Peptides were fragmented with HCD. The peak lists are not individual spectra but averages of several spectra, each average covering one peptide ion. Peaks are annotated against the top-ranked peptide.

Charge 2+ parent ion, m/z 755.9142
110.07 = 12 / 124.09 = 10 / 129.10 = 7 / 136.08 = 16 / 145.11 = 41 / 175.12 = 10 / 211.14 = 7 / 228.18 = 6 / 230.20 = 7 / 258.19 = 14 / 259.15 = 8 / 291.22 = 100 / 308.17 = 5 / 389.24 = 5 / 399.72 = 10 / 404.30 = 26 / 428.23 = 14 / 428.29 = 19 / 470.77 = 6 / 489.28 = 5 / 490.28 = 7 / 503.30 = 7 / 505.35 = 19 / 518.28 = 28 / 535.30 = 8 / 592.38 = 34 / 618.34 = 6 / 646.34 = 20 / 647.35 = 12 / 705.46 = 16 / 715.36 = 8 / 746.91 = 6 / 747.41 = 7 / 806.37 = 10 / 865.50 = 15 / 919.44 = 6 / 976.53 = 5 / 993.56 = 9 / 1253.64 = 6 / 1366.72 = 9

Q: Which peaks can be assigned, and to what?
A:
ion	m/z
y1	291.22
y2	404.30
y3	505.35
y4	592.38
y5	705.46
y6	865.50
y9	1253.64
b1	258.19
b2	389.24
b3	518.28
b4	646.34
b5	806.37
y7-NH3	976.53
a1	230.20
a3	490.28
a4	618.34
precursor-H2O^2	746.91
precursor-NH3^2	747.41
intact tag	145.11
b4 isotope	647.35

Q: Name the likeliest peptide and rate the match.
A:
- [iTRAQ4plex]-LMEQC[Carbamidomethyl]LSTLK[iTRAQ4plex] (confidence 0.99)